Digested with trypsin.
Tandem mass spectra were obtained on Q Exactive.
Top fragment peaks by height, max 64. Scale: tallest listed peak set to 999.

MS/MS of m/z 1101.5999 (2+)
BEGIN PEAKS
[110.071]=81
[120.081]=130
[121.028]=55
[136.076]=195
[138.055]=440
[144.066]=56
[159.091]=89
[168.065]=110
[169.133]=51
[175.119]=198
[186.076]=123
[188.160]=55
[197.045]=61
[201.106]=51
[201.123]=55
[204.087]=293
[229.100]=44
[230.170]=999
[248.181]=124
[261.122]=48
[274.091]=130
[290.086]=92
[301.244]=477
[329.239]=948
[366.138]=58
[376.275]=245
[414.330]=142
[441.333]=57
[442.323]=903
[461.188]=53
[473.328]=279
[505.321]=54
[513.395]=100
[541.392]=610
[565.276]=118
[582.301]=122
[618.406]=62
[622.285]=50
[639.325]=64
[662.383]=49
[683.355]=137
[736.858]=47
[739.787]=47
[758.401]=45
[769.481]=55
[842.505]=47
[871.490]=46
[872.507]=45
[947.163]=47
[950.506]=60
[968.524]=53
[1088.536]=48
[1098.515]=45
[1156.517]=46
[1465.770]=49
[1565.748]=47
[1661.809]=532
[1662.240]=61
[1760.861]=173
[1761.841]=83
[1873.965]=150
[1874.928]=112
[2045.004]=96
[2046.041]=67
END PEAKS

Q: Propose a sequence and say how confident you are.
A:
* (+229.16)-VIVPMMTLYLETPYFR (99%)

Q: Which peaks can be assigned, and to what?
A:
ion	m/z
imm(F)	120.08
imm(Y)	136.08
y1	175.12
int. PM-28	201.11
int. PM	229.10
intact tag	230.17
int. PY	261.12
a1	301.24
b1	329.24
a2	414.33
b2	442.32
int. PMMT	461.19
a3	513.40
b3	541.39
y4-17	565.28
y4	582.30
y5	683.36
b5	769.48
y8	1088.54
y13	1661.81
y14	1760.86
y15	1873.97

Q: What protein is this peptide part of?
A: Serpin A3-7 (SERPINA3-7, A2I7N3), residues 236 to 251 (other genes whose proteins hold it: 2).